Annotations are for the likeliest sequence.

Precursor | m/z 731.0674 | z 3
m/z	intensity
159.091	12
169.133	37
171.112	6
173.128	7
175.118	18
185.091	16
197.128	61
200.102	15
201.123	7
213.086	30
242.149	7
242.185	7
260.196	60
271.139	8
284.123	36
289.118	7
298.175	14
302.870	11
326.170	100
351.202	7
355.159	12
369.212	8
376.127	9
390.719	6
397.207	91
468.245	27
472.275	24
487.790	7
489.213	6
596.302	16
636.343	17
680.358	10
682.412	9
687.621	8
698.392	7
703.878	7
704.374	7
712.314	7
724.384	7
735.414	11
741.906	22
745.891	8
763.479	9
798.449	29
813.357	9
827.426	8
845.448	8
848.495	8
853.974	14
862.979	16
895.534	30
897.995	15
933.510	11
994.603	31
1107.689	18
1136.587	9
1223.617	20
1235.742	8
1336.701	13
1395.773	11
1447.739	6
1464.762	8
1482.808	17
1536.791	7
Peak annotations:
y2	260.196
y4	472.275
y6	682.412
y8	895.534
y9	994.603
y10	1107.689
y11	1235.742
y12	1395.773
y12++	698.392
y13	1482.808
y13++	741.906
y14++	798.449
y16++	897.995
y17++	933.510
b2	197.128
b3	326.170
b4	397.207
b5	468.245
b6	596.302
y2-H2O	242.185
a2	169.133
a3	298.175
a4	369.212
int LS-CO	173.128
int PD-CO	185.091
int AQ	200.102
int LS	201.123
int PD	213.086
int QL	242.149
int AAQ	271.139
int SC[Carbamidomethyl]Q	376.127
int QLSC[Carbamidomethyl]	489.213
Interpretation: [Delta:H(2)C(2)]-LGEAAQLSC[Carbamidomethyl]QIVGRPLPDIK, probability 90%
Modifications: an acetaldehyde adduct on the N-terminus and carbamidomethylation on C9; Error: -1.2 ppm; Bond coverage: 14 of 19; Taxon: Mus musculus; Observed mass: 2190.180 Da

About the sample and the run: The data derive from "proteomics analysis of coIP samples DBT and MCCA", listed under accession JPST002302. Biological source: Mus musculus. Conditions of this sample: genotype: wild type; treatment: anti-MCCA antibody pull-down. Protein digestion was performed with trypsin. Instrument: Q Exactive, HCD.